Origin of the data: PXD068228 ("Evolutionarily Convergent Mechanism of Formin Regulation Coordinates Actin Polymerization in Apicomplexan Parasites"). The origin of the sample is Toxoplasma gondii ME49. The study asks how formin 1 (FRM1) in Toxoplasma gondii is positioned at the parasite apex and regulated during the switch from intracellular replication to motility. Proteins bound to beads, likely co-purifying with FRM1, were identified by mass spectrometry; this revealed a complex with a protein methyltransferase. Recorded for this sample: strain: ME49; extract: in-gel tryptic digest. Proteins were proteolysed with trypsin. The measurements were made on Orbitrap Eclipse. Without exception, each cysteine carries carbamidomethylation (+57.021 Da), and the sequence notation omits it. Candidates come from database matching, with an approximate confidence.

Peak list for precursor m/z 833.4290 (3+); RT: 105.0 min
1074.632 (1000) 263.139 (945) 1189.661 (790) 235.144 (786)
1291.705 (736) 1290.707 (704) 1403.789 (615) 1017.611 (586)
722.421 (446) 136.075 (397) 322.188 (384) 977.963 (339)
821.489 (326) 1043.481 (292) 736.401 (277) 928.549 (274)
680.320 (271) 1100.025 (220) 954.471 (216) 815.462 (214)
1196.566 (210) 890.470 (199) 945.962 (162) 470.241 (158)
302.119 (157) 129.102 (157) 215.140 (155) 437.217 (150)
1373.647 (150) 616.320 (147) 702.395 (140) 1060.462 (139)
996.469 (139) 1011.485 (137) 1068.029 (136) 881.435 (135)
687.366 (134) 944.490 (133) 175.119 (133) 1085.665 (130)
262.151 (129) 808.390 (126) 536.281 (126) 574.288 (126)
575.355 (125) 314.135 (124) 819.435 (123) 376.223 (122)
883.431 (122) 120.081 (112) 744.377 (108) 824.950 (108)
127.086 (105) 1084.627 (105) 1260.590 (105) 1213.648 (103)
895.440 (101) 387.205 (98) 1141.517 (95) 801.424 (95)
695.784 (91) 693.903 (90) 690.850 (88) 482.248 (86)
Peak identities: {"175.119": "y1", "322.188": "y2", "437.217": "y3", "536.281": "y4", "736.401": "y6", "883.431": "y7", "954.471": "y8", "1196.566": "y10", "702.395": "b6", "815.462": "b7", "928.549": "b8", "1084.627": "b10", "819.435": "y7-CH4SO", "890.470": "y8-CH4SO", "120.081": "imm F"}
Sequence: KLPESFLIVGMSNQAM[+15.9949]SLVDFR
ID confidence: high
Modified residues: oxidation on M16; Calculated monoisotopic mass: 2497.2709 Da; Mass error: -2.3 ppm; Bonds covered: 12 of 21; Protein: Glucose-6-phosphate 1-dehydrogenase (TGME49_294200, A0A125YWK7); Organism: Toxoplasma gondii; Residues whose order the peaks leave open: K1-F6, V9-G10, M11-S12, N13-Q14, S17-L18